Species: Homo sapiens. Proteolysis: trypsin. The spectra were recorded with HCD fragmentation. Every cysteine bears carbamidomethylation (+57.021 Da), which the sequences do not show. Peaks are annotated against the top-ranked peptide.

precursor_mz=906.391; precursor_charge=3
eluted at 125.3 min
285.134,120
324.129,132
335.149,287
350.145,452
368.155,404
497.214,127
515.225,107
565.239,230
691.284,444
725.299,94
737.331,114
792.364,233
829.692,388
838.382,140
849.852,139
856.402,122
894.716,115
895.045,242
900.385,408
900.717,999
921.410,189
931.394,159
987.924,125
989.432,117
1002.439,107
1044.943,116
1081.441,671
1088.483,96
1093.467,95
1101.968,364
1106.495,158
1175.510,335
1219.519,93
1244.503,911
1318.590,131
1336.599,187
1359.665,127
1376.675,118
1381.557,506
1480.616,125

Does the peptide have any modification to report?
The answer is no.

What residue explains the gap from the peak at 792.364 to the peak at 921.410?
The step is 129.046; glutamate (E) has residue mass 129.043 and matches it.

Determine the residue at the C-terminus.
Arginine, i.e. R.

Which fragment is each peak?
y2 +CR at 335.149; y4 +TE at 565.239; y6 +NI at 792.364; y7 +E at 921.410; y8 +C at 1081.441; y9 +Y at 1244.503; y10 +H at 1381.557; y10^2 at 691.284; y11 +V at 1480.616; y13^2 +SM at 849.852; y14^2 +Y at 931.394; y15^2 +L at 987.924; y16^2 +N at 1044.943; y17^2 +N at 1101.968; y18^2 +F at 1175.510; y19^3 +H at 829.692; b3 +ETH at 368.155; b4 +F at 515.225; b7 +NNL at 856.402; b9 +YS at 1106.495; b11 +MV at 1336.599; b12^2 +H at 737.331; y17-NH3^2 at 1093.467; b3-H2O at 350.145; b4-H2O at 497.214; b6-H2O at 725.299; b7-H2O at 838.382; b8-NH3 at 1002.439; b9-H2O at 1088.483; b10-H2O at 1219.519; b11-H2O at 1318.590; p-H2O^3 at 900.385; p-NH3^3 at 900.717; int(HF) at 285.134

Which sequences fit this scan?
ETHFNNLYSMVHYCENITECR
Probability: 0.99